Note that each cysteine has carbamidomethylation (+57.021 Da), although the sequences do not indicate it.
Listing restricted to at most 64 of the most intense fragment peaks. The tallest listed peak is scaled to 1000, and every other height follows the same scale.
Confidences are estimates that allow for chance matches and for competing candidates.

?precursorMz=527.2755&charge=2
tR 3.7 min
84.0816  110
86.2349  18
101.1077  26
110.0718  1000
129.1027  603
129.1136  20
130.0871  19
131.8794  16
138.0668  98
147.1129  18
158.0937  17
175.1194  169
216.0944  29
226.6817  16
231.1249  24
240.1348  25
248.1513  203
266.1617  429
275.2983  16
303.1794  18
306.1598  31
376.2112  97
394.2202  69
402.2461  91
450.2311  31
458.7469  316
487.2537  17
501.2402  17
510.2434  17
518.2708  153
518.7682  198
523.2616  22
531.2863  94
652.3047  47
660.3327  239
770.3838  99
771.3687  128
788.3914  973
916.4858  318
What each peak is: y1 +R (175.1194), y2 +Q (303.1794), y3 +V (402.2461), y4 +E (531.2863), y5 +E (660.3327), y6 +Q (788.3914), y7 +K (916.4858), y7++ (458.7469), b2 +HK (266.1617), b3 +Q (394.2202), b4 +E (523.2616), b5 +E (652.3047), y1-NH3 (158.0937), y6-H2O (770.3838), y6-NH3 (771.3687), y7-NH3++ (450.2311), b2-H2O (248.1513), b3-H2O (376.2112), precursor-H2O++ (518.2708), precursor-NH3++ (518.7682), immonium K-NH3 (84.0816), immonium K (101.1077), immonium H (110.0718), immonium R (129.1136)
Possible peptides:
1. HKQEEVQR | 99%
PTMs: none; Precursor mass error: +0.1 ppm; Intensity explained: 83%; Cleavages seen: 7 of 7; Measured neutral mass: 1052.536 Da; Residues whose order the peaks leave open: none

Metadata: The sample was prepared from Nasonia vitripennis. The peptides result from digestion with trypsin. MS/MS acquired on Q Exactive HF.